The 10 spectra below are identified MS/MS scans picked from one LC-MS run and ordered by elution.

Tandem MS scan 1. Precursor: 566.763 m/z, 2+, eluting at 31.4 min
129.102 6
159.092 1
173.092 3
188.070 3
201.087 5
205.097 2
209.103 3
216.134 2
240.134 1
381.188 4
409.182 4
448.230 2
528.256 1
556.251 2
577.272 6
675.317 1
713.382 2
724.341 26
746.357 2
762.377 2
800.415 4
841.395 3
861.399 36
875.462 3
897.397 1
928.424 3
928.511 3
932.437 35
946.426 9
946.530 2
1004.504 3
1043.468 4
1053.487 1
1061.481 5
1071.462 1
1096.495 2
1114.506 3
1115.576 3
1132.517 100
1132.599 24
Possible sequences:
  AEAHFERSW (confidence 0.99)
Observed mass: 1131.511 Da
Assigned peaks: y1 at 205.10, y3 at 448.23, y4 at 577.27, y5 at 724.34, y6 at 861.40, y7 at 932.44, y8 at 1061.48, b2 at 201.09, b4 at 409.18, b5 at 556.25, b7 at 841.40, b8 at 928.42, y8-H2O at 1043.47, a2 at 173.09, a4 at 381.19, a5 at 528.26, precursor at 1132.52, int. AH at 209.10, imm W at 159.09

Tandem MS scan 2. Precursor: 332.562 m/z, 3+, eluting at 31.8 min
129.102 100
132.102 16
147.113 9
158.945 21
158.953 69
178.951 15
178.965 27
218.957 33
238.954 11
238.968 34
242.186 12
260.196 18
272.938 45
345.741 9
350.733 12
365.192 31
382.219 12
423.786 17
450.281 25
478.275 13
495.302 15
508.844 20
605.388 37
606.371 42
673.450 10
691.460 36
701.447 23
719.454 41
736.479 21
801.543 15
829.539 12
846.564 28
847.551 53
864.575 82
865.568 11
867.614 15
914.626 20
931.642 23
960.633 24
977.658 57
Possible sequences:
  QPRIKLKL (confidence 0.99)
Observed mass: 994.664 Da
Assigned peaks: y1 at 132.10, y2 at 260.20, y7 at 867.61, b3 at 382.22, b4 at 495.30, b6 at 736.48, b7 at 864.58, y2-H2O at 242.19, b3-NH3 at 365.19, b4-NH3 at 478.28, b5-H2O at 605.39, b5-NH3 at 606.37, b6-NH3 at 719.45, b7-H2O at 846.56, b7-NH3 at 847.55, b7-H2O++ at 423.79

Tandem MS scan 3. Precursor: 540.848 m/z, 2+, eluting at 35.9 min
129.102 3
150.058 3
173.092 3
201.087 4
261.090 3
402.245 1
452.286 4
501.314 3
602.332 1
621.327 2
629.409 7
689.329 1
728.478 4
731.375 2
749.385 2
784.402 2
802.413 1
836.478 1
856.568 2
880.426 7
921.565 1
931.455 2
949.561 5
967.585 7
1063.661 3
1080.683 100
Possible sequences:
  [Gln->pyro-Glu]-QLKVKVNRL (confidence 0.90)
Observed mass: 1079.681 Da
Assigned peaks: y3 at 402.25, y4 at 501.31, y5 at 629.41, y6 at 728.48, y7 at 856.57, b4 at 452.29, precursor at 1080.68
Another precursor seems to contribute: AEMQKTIEM (2+), giving y1 at 150.06, b2 at 201.09, y5 at 621.33, b6 at 689.33, y6 at 749.39, b7 at 802.41, y7 at 880.43, b8 at 931.46

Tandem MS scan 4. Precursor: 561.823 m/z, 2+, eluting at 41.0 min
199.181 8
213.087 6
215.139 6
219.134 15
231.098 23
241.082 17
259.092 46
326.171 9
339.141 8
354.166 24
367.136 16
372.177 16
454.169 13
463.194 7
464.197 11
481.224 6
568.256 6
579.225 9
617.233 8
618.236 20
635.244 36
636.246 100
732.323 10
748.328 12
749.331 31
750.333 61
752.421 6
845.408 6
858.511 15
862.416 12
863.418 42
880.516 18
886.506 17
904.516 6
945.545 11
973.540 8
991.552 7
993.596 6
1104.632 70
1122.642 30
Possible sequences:
  ELKEKYISL (confidence 0.90)
Observed mass: 1121.631 Da
Assigned peaks: y2 at 219.13, y6 at 752.42, y7 at 880.52, y8 at 993.60, b7 at 904.52, b8 at 991.55, b7-H2O at 886.51, b8-H2O at 973.54, a2 at 215.14, precursor at 1122.64
Another precursor seems to contribute: EELLGDGHSY (2+), giving b2 at 259.09, b3 at 372.18, y4 at 463.19, y6 at 635.24, y7 at 748.33

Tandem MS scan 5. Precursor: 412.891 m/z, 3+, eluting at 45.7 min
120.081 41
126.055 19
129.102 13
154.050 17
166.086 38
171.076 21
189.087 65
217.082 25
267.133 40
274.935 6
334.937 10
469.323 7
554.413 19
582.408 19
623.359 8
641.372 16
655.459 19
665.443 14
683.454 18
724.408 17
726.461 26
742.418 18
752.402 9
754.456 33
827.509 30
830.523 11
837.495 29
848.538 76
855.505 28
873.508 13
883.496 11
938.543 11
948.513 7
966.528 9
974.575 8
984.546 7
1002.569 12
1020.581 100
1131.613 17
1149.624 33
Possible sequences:
  SEGDLRKAITF (confidence 0.99)
Observed mass: 1235.651 Da
Assigned peaks: y1 at 166.09, y2 at 267.13, y7 at 848.54, y9 at 1020.58, y10 at 1149.62, b2 at 217.08, y7-H2O at 830.52, y9-H2O at 1002.57, y10-H2O at 1131.61, a2 at 189.09, int. LRKA at 469.32, imm F at 120.08

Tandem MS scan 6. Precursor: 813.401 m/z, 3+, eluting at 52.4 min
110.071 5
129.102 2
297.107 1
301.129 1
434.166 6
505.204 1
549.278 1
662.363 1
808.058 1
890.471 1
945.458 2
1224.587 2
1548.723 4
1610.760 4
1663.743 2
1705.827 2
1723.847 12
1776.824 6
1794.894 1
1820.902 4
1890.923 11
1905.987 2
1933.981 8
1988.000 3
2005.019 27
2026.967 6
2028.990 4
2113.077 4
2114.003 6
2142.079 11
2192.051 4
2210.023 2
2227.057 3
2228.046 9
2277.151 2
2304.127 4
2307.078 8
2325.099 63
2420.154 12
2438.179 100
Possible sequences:
  IPNSHILDQYRNASNPLAHYD (confidence 0.99)
Observed mass: 2437.181 Da
Assigned peaks: y2 at 297.11, y3 at 434.17, y4 at 505.20, y13 at 1548.72, y14 at 1663.74, y15 at 1776.82, y16++ at 945.46, y17 at 2026.97, y18 at 2114.00, y19 at 2228.05, y20 at 2325.10, b5 at 549.28, b6 at 662.36, b8 at 890.47, b15 at 1723.85, b16 at 1820.90, b17 at 1933.98, b18 at 2005.02, b19 at 2142.08, y19-H2O at 2210.02, y20-H2O at 2307.08, b15-H2O at 1705.83, b18-NH3 at 1988.00, a17 at 1905.99, precursor at 2438.18, int. HY at 301.13, imm H at 110.07

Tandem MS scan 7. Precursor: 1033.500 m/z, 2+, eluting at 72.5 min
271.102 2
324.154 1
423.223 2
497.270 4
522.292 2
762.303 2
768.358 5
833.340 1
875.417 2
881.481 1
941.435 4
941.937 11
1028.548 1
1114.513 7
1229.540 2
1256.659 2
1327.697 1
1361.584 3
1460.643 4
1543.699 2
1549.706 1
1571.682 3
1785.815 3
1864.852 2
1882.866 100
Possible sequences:
  LAPPEVVMDPALAAQYEHD (confidence 0.90)
Observed mass: 2064.985 Da
Assigned peaks: y2 at 271.10, y6 at 762.30, y7 at 833.34, y10 at 1114.51, y11 at 1229.54, y17++ at 941.44, y17-NH3 at 1864.85

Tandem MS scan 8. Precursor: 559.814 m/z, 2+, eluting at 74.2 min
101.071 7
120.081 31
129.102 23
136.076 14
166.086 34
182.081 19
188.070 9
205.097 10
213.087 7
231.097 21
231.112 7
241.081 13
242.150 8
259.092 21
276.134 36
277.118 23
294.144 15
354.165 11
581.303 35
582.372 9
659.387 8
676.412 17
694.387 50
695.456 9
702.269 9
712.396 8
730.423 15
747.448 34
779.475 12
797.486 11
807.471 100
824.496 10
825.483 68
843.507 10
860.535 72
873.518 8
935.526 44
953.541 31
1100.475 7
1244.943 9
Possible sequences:
  EELARLLQF (confidence 0.99)
Observed mass: 1117.613 Da
Assigned peaks: y1 at 166.09, y2 at 294.14, y5 at 676.41, y6 at 747.45, y7 at 860.54, b2 at 259.09, b6 at 712.40, b7 at 825.48, b8 at 953.54, y2-H2O at 276.13, y2-NH3 at 277.12, y5-NH3 at 659.39, y6-NH3 at 730.42, y7-NH3 at 843.51, b2-H2O at 241.08, b3-H2O at 354.17, b5-H2O at 581.30, b6-H2O at 694.39, b7-H2O at 807.47, b8-H2O at 935.53, a2 at 231.10, a7 at 797.49, int. LQ at 242.15, imm Q at 101.07, imm F at 120.08

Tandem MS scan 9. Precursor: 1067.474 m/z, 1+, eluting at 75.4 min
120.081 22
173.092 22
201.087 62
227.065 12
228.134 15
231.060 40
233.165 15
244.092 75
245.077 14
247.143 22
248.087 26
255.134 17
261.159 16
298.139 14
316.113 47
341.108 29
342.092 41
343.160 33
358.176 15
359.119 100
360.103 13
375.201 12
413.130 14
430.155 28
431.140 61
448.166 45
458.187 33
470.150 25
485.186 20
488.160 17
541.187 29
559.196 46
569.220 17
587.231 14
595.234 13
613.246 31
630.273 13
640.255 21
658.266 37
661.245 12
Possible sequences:
  AEDDQVFLM (confidence 0.99)
Observed mass: 1066.467 Da
Assigned peaks: b2 at 201.09, b3 at 316.11, b4 at 431.14, b5 at 559.20, b6 at 658.27, b4-H2O at 413.13, b5-H2O at 541.19, b6-H2O at 640.26, a2 at 173.09, a6 at 630.27, int. EDD-H2O at 342.09, int. DQV at 343.16, int. DDQ at 359.12, int. EDD at 360.10, int. QVF at 375.20, int. DDQV at 458.19, int. EDDQ at 488.16, imm F at 120.08

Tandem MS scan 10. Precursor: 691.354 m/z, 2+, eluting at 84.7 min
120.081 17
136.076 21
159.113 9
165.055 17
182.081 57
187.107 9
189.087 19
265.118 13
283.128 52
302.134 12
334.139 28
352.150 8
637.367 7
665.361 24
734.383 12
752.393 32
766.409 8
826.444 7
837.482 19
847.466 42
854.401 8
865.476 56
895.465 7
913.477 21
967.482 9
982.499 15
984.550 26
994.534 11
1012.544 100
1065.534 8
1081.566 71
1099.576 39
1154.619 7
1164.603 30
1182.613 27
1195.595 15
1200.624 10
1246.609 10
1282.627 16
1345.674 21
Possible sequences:
  VSDILHSLFSTY (confidence 0.99)
Observed mass: 1380.693 Da
Assigned peaks: y1 at 182.08, y2 at 283.13, y7 at 854.40, y8 at 967.48, y10 at 1195.60, y11 at 1282.63, b2 at 187.11, b3 at 302.13, b6 at 665.36, b7 at 752.39, b8 at 865.48, b9 at 1012.54, b10 at 1099.58, b11 at 1200.62, y2-H2O at 265.12, y3-H2O at 352.15, b7-H2O at 734.38, b8-H2O at 847.47, b9-H2O at 994.53, b10-H2O at 1081.57, b11-H2O at 1182.61, a2 at 159.11, a6 at 637.37, a8 at 837.48, a9 at 984.55, int. ST at 189.09, imm F at 120.08, imm Y at 136.08

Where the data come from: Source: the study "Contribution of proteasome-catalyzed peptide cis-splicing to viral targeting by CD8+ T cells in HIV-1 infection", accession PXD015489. Sample organism: Homo sapiens. Note that the peptides were measured with no protease digestion. The mass spectrometer was Orbitrap Fusion Lumos.